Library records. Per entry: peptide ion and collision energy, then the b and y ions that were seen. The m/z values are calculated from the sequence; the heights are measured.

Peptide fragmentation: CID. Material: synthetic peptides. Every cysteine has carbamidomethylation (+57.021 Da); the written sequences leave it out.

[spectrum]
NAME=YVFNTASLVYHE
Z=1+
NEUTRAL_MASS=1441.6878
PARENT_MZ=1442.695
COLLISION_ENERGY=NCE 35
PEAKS
#1 448.183,5 "y3"
#2 524.250,3 "b4"
#3 547.251,11 "y4"
#4 625.298,3 "b5"
#5 660.335,10 "y5"
#6 696.335,4 "b6"
#7 747.367,24 "y6"
#8 783.367,2 "b7"
#9 818.404,10 "y7"
#10 896.451,12 "b8"
#11 919.452,7 "y8"
#12 995.520,22 "b9"
#13 1033.495,12 "y9"
#14 1158.583,13 "b10"
#15 1180.563,21 "y10"
#16 1279.632,2 "y11"
#17 1295.642,100 "b11"

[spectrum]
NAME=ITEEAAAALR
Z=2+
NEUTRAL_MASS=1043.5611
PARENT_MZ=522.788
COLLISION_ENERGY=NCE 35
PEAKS
#1 175.119,44 "y1"
#2 215.139,12 "b2"
#3 286.679,4 "y6(2+)"
#4 288.203,28 "y2"
#5 344.182,4 "b3"
#6 351.201,2 "y7(2+)"
#7 359.240,36 "y3"
#8 415.722,20 "y8(2+)"
#9 430.277,16 "y4"
#10 466.246,100 "y9(2+)"
#11 473.224,22 "b4"
#12 501.314,40 "y5"
#13 544.261,12 "b5"
#14 572.352,14 "y6"
#15 615.298,10 "b6"
#16 686.336,22 "b7"
#17 701.394,10 "y7"
#18 757.373,50 "b8"
#19 830.437,24 "y8"
#20 870.457,10 "b9"
#21 931.484,2 "y9"

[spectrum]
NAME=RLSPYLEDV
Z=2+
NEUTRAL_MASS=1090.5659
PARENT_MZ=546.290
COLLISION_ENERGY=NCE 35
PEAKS
#1 233.113,47 "y2"
#2 270.192,5 "b2"
#3 357.224,30 "b3"
#4 362.156,24 "y3"
#5 365.716,6 "b6(2+)"
#6 430.237,24 "b7(2+)"
#7 475.240,18 "y4"
#8 487.751,95 "b8(2+)"
#9 617.341,23 "b5"
#10 638.303,5 "y5"
#11 730.425,67 "b6"
#12 735.356,24 "y6"
#13 822.388,5 "y7"
#14 859.467,100 "b7"
#15 974.494,46 "b8"

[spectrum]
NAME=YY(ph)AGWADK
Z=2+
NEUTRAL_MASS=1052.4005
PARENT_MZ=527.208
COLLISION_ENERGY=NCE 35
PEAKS
#1 262.140,5 "y2"
#2 333.177,13 "y3"
#3 407.100,58 "b2"
#4 478.137,12 "b3"
#5 519.256,12 "y4"
#6 535.159,2 "b4"
#7 576.278,18 "y5"
#8 647.315,100 "y6"
#9 721.238,7 "b5"
#10 792.275,5 "b6"
#11 890.344,18 "y7"
#12 907.302,6 "b7"

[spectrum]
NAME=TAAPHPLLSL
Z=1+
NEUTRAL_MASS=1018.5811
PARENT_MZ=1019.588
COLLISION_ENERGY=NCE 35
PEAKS
#1 332.218,3 "y3"
#2 445.302,8 "y4"
#3 478.241,40 "b5"
#4 542.355,57 "y5"
#5 575.294,3 "b6"
#6 679.414,12 "y6"
#7 688.378,38 "b7"
#8 776.466,95 "y7"
#9 801.462,100 "b8"
#10 847.504,41 "y8"
#11 888.494,58 "b9"
#12 918.541,2 "y9"

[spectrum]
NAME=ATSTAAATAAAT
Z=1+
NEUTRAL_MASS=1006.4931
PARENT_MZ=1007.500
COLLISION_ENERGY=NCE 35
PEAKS
#1 503.246,3 "b6"
#2 505.262,2 "y6"
#3 574.283,9 "b7"
#4 576.299,3 "y7"
#5 675.331,12 "b8"
#6 746.368,38 "b9"
#7 748.384,5 "y9"
#8 817.405,74 "b10"
#9 888.442,100 "b11"
#10 936.463,5 "y11"

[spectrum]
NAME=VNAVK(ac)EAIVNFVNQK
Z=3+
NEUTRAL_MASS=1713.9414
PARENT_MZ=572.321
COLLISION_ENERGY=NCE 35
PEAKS
#1 214.119,4 "b2"
#2 244.645,3 "y4(2+)"
#3 275.171,3 "y2"
#4 285.156,3 "b3"
#5 318.179,5 "y5(2+)"
#6 342.190,3 "b6(2+)"
#7 375.201,21 "y6(2+)"
#8 377.708,12 "b7(2+)"
#9 384.224,6 "b4"
#10 389.214,74 "y3"
#11 424.735,21 "y7(2+)"
#12 434.250,55 "b8(2+)"
#13 481.277,16 "y8(2+)"
#14 483.785,53 "b9(2+)"
#15 488.283,68 "y4"
#16 516.795,14 "y9(2+)"
#17 540.806,28 "b10(2+)"
#18 554.330,91 "b5"
#19 614.340,100 "b11(2+)"
#20 635.351,21 "y5"
#21 663.874,91 "b12(2+)"
#22 666.370,7 "y11(2+)"
#23 683.372,15 "b6"
#24 715.904,3 "y12(2+)"
#25 720.896,4 "b13(2+)"
#26 749.394,51 "y6"
#27 751.422,6 "y13(2+)"
#28 754.409,25 "b7"
#29 784.925,18 "b14(2+)"
#30 848.462,21 "y7"
#31 867.493,42 "b8"
#32 961.547,2 "y8"
#33 966.562,11 "b9"
#34 1032.584,2 "y9"
#35 1080.605,7 "b10"
#36 1227.673,2 "b11"

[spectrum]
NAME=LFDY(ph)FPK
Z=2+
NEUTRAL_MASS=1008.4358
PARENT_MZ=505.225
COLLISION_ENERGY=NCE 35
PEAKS
#1 244.166,2 "y2"
#2 261.160,19 "b2"
#3 376.187,6 "b3"
#4 391.234,3 "y3"
#5 448.683,7 "y6(2+)"
#6 619.216,2 "b4"
#7 634.264,10 "y4"
#8 749.291,100 "y5"
#9 766.285,3 "b5"
#10 896.359,13 "y6"

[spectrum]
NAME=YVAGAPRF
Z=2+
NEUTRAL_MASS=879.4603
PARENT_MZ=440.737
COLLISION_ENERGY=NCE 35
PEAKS
#1 166.086,3 "y1"
#2 263.139,44 "b2"
#3 309.672,1 "y6(2+)"
#4 334.176,9 "b3"
#5 358.198,2 "b7(2+)"
#6 391.198,2 "b4"
#7 419.240,15 "y3"
#8 462.235,6 "b5"
#9 490.277,3 "y4"
#10 547.299,15 "y5"
#11 618.336,100 "y6"
#12 715.389,4 "b7"
#13 717.404,1 "y7"

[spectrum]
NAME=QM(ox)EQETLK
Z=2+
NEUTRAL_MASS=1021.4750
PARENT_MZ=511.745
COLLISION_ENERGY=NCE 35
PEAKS
#1 260.197,23 "y2"
#2 361.245,54 "y3"
#3 405.144,15 "b3"
#4 447.715,15 "y7(2+)"
#5 490.287,100 "y4"
#6 618.346,31 "y5"
#7 747.388,69 "y6"
#8 876.377,15 "b7"